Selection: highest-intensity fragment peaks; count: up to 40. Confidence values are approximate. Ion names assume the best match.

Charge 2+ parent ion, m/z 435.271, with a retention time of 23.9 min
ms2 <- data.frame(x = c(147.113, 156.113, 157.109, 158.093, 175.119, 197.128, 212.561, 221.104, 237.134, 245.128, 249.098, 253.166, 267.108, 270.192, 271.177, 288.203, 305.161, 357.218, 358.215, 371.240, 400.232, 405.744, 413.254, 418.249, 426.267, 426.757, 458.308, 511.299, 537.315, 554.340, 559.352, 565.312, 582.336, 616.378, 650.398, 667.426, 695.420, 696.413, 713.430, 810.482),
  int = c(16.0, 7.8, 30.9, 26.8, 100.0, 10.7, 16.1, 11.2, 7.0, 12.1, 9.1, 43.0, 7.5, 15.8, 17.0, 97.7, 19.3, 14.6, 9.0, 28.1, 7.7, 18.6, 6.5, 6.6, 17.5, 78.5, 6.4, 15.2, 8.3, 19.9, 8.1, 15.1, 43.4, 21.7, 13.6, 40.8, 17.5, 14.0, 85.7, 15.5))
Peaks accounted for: 157.109 = y1-H2O, 158.093 = y1-NH3, 175.119 = y1, 253.166 = b2-NH3, 270.192 = b2, 400.232 = y3, 426.267 = precursor-H2O++, 426.757 = precursor-NH3++, 582.336 = y5-H2O, 667.426 = a6, 695.420 = b6, 713.430 = y6
Putative peptide: RLSLQPR, moderate or RSPAGLLR, very low
Neutral mass: 868.527 Da

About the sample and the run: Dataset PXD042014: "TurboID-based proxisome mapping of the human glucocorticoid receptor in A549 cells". Biological source: Homo sapiens. Sample conditions: strain: A549; material: cells; extract: streptavidin pull-down of biotinylated proteins. Proteins were cut into peptides with trypsin. Data were collected with HCD fragmentation on Q Exactive HF.